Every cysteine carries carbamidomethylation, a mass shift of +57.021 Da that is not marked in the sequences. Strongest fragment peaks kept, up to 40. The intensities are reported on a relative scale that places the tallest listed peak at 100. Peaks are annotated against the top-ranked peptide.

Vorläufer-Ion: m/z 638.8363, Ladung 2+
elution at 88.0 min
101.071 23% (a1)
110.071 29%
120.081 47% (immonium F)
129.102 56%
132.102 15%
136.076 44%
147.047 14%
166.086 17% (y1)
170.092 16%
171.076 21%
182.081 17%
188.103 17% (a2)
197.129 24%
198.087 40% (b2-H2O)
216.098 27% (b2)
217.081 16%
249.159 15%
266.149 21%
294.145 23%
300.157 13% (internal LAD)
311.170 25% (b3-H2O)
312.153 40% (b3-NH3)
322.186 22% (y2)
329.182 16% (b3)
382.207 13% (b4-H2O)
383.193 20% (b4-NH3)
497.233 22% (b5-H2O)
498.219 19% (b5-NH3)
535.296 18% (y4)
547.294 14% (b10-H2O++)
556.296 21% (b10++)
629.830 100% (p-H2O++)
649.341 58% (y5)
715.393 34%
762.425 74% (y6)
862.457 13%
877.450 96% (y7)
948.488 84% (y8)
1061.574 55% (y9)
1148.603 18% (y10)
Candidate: QSLADLNNVRF (0.99)
Modified residues: none
Error: +0.7 ppm
Explained intensity: 72%
Bond coverage: 9 of 10
Neutral mass: 1275.658 Da
Residues whose order the peaks leave open: N8-V9

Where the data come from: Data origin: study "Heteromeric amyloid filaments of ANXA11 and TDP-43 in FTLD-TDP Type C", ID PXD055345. Sampled organism(s): Homo sapiens. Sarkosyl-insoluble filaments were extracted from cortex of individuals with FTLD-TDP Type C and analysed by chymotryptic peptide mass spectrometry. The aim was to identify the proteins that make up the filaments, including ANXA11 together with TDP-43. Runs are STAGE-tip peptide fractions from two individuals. Sample conditions: material: prefrontal cortex, sarkosyl-insoluble filament extract; clinical group: FTLD-TDP type C; extract: sarkosyl-insoluble, chymotrypsin digest; fraction: 4. Enzyme: chymotrypsin. Tandem mass spectra were obtained on Q Exactive Plus by means of HCD fragmentation.